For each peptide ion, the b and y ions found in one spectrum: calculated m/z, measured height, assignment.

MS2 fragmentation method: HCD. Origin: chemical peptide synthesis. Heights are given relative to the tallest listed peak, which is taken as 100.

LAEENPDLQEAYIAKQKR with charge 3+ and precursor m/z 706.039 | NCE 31
175.119:6% y1
185.128:26% b2
303.214:2% y2
314.171:12% b3
431.272:4% y3
443.214:4% b4
557.257:2% b5
654.309:5% b6
731.904:9% y12++
780.431:2% y13++
837.452:100% y14++
901.973:9% y15++
966.495:16% y16++
1002.013:13% y17++

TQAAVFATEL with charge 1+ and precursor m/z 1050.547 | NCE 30
230.114:56% b2
301.151:75% b3
362.192:13% y3
372.188:100% b4
471.256:47% b5
580.298:8% y5
618.325:24% b6
689.362:7% b7

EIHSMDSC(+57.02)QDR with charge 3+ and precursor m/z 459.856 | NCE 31
175.119:35% y1
209.606:1% y3++
289.621:9% y4++
290.146:35% y2
333.137:4% y5++
357.150:2% b6++
380.193:13% b3
418.204:100% y3
467.225:9% b4
568.216:1% y9++
578.235:42% y4
598.265:3% b5
665.267:21% y5
713.292:14% b6
780.294:7% y6
800.324:9% b7

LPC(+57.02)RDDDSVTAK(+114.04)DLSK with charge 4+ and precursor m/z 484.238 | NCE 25
147.113:9% y1
211.144:4% b2
234.145:20% y2
347.229:13% y3
352.701:7% y5++
379.169:2% b6++
388.219:11% y6++
436.682:6% b7++
438.743:21% y7++
462.256:31% y4
480.198:15% b8++
491.565:4% b12+++
529.732:11% b9++
529.907:5% b13+++
531.793:2% y9++
575.269:7% y14+++
580.256:10% b10++
607.620:100% y15+++
615.775:4% b11++
704.394:26% y5
775.431:24% y6
794.357:5% b13++
872.357:2% b7
876.479:29% y7
959.389:9% b8
1058.457:3% b9

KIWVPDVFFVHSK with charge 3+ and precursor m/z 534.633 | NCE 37
147.113:14% y1
234.145:31% y2
242.186:7% b2
309.174:5% y5++
312.697:2% b5++
371.204:100% y3
382.708:11% y6++
428.266:15% b3
470.272:52% y4
493.279:2% b8++
527.334:77% b4
538.282:8% y9++
617.341:81% y5
739.414:58% b6
764.409:53% y6
838.482:19% b7
863.477:13% y7
978.504:11% y8
985.551:3% b8
1075.557:13% y9
1174.625:2% y10

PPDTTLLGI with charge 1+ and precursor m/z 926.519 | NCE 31
310.140:62% b3
411.187:51% b4
512.235:37% b5
625.319:80% b6
738.403:100% b7
795.425:24% b8
829.467:23% y8

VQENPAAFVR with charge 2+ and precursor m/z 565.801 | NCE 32
175.119:10% y1
228.134:59% b2
274.187:5% y2
330.695:14% y6++
357.177:13% b3
387.716:1% y7++
421.256:11% y3
471.220:3% b4
492.293:14% y4
516.267:2% y9++
563.330:9% y5
660.383:90% y6
774.426:44% y7
903.468:100% y8
1031.527:3% y9